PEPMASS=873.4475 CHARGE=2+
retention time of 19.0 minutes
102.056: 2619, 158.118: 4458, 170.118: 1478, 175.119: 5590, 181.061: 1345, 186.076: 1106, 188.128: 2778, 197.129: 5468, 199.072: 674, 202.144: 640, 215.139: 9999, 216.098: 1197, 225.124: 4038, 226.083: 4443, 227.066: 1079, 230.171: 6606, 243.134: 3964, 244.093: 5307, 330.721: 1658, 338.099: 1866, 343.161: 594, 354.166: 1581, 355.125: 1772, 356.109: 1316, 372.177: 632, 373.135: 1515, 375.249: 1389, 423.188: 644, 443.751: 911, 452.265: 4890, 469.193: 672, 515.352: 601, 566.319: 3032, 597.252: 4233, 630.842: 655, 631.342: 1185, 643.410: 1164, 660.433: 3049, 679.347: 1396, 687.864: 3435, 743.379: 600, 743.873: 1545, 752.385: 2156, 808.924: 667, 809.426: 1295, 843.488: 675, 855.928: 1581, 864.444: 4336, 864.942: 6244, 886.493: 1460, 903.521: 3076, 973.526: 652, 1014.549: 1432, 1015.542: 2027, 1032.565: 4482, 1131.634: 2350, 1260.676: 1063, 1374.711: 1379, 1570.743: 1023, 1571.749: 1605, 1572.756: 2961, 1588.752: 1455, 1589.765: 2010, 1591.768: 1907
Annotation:
- 102.056: a_1
- 175.119: y_1
- 215.139: a_2
- 216.098: internal-EN-28
- 225.124: b_2-18
- 226.083: internal-EN-18
- 230.171: intact tag
- 243.134: b_2
- 244.093: internal-EN
- 343.161: internal-NEV
- 354.166: b_3-18
- 355.125: internal-ENE-18
- 372.177: b_3
- 373.135: internal-ENE
- 469.193: b_4-17
- 515.352: y_2-17
- 566.319: y_7^2
- 597.252: b_5-18
- 630.842: y_8^2
- 643.410: y_3-17
- 660.433: y_3
- 679.347: y_9-17^2
- 687.864: y_9^2
- 743.379: y_10-18^2
- 743.873: y_10-17^2
- 752.385: y_10^2
- 808.924: y_11^2
- 809.426: y_11^2 isotope
- 864.444: p-18^2
- 864.942: p-17^2
- 886.493: y_5-17
- 903.521: y_5
- 1014.549: y_6-18
- 1015.542: y_6-17
- 1032.565: y_6
- 1131.634: y_7
- 1260.676: y_8
- 1374.711: y_9
Best match: ELENEVENEQK(tmt)R
Match confidence: almost certain
Theoretical neutral mass: 1744.8794 Da; Mass error: +0.6 ppm; Cleavages seen: 9 of 11; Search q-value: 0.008; Neutral mass: 1744.880 Da

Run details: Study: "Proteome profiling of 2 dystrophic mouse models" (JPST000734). The sample was taken from Mus musculus. Recorded for this sample: strain: C57BL/6 background; material: tibialis anterior muscle; health: mixed: healthy and Duchenne muscular dystrophy models; time: 80 weeks of age; multiplexed genotypes: wild type, mdx, mdx52 (3 mice each); fraction: IEF fraction 47. Digestion protease: trypsin. Which instrument and fragmentation? Q Exactive and HCD.